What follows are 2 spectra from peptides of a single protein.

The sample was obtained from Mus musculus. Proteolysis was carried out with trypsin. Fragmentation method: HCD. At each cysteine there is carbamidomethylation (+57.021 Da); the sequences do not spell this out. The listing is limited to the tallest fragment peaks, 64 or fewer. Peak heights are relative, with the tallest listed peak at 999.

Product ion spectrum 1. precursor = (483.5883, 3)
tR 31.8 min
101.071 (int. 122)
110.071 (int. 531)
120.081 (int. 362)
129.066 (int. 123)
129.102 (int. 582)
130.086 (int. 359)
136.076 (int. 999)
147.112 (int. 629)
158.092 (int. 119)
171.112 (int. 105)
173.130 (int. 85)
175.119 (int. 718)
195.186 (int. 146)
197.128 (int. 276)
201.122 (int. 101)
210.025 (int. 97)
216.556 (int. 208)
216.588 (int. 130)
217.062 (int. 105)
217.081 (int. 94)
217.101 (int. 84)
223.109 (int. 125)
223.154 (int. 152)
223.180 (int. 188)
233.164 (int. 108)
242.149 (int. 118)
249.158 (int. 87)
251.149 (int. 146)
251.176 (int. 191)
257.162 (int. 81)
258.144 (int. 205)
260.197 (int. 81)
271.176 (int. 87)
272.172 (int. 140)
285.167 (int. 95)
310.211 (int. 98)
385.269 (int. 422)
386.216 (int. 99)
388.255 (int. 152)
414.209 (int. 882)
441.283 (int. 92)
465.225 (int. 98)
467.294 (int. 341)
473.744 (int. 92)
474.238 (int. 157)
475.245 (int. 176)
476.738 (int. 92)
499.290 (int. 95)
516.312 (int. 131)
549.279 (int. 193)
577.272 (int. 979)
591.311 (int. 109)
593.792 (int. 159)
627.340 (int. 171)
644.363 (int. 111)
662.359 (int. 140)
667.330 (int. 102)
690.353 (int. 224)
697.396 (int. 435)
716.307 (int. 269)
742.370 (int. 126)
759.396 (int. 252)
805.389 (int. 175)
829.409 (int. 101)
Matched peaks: y_1 +K at 147.112, y_3 +LQ at 388.255, y_4 +Q at 516.312, y_5 +Q at 644.363, y_6 +D at 759.396, b_2 +RQ at 285.167, b_3 +E at 414.209, b_4 +Y at 577.272, b_5 +L at 690.353, b_6 +D at 805.389, y_1-18 at 129.102, y_1-17 at 130.086, y_2-18 at 257.162, y_2-17 at 258.144, y_4-17 at 499.290, y_5-17 at 627.340, y_6-17 at 742.370, a_3 at 386.216, a_4 at 549.279, a_5 at 662.359, imm(Q) at 101.071, imm(Y) at 136.076
Likeliest peptide: RQEYLDQQLQK
Match probability: 0.99
Next best: -

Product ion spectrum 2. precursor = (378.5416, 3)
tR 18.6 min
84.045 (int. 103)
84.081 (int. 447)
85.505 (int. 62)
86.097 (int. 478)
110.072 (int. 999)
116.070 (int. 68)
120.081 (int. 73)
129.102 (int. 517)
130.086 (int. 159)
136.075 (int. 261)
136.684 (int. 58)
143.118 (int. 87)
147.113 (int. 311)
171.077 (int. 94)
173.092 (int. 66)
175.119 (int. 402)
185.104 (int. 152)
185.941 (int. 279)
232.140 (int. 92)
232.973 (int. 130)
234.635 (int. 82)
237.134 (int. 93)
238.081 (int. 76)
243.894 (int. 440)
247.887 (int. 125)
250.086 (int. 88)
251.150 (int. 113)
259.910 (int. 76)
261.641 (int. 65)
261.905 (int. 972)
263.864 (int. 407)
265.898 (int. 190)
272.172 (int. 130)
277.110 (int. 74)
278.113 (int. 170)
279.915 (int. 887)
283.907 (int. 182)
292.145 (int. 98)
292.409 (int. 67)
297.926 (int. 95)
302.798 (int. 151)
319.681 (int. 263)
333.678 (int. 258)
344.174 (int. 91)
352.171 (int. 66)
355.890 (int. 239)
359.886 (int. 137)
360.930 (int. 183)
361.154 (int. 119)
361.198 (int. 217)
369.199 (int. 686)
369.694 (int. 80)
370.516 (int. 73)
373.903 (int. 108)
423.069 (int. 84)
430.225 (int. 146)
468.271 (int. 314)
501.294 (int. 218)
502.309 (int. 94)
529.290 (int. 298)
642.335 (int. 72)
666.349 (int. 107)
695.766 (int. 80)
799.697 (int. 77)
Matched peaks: y_1 +R at 175.119, y_2 +G at 232.140, y_3 +H at 369.199, y_3^2+ at 185.104, y_4 +V at 468.271, y_4^2+ at 234.635, b_3 +RIC at 430.225, b_4 +V at 529.290, b_5 +H at 666.349, b_5^2+ at 333.678, y_3-17 at 352.171, a_4 at 501.294, imm(L/I) at 86.097, imm(H) at 110.072
Likeliest peptide: RICVHVHGR
Match probability: 0.99
Next best: -

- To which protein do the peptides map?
  Kinesin family member 13B (Kif13b, A0A286YCV9).